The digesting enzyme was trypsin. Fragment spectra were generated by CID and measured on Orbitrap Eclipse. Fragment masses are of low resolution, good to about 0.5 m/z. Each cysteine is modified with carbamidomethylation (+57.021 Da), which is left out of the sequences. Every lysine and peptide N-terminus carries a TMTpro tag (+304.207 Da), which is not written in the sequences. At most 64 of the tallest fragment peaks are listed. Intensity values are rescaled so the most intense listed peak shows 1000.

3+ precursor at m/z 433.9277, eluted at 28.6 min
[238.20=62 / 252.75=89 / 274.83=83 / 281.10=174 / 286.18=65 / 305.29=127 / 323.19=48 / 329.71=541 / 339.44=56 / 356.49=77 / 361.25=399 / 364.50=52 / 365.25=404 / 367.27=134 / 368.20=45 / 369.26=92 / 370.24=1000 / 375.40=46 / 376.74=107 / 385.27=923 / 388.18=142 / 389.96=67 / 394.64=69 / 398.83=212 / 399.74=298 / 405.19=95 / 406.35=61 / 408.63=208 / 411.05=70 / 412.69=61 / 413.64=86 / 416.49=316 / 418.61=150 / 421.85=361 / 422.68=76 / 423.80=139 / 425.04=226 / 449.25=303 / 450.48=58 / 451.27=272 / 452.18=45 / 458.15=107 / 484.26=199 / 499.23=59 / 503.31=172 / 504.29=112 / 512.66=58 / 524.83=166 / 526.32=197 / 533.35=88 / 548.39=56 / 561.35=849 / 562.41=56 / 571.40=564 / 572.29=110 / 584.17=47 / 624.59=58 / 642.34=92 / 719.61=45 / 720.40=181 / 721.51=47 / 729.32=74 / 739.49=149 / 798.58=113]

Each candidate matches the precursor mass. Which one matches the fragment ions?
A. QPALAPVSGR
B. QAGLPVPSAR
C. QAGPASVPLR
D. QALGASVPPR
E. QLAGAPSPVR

C: QAGPASVPLR. Matches among the b and y ions: 2 for A, 5 for B, 11 for C, 3 for D and 1 for E.

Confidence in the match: very strong, 99%
Peak annotations:
* 286.18 = y5++
* 365.25 = b5++
* 367.27 = y3-H2O
* 370.24 = y7++
* 385.27 = y3
* 398.83 = y8++
* 399.74 = b6-H2O++
* 449.25 = b7-H2O++
* 484.26 = y4
* 533.35 = a3
* 561.35 = b3
* 562.41 = b3 isotope
* 571.40 = y5
* 572.29 = y5 isotope
* 642.34 = y6
* 739.49 = y7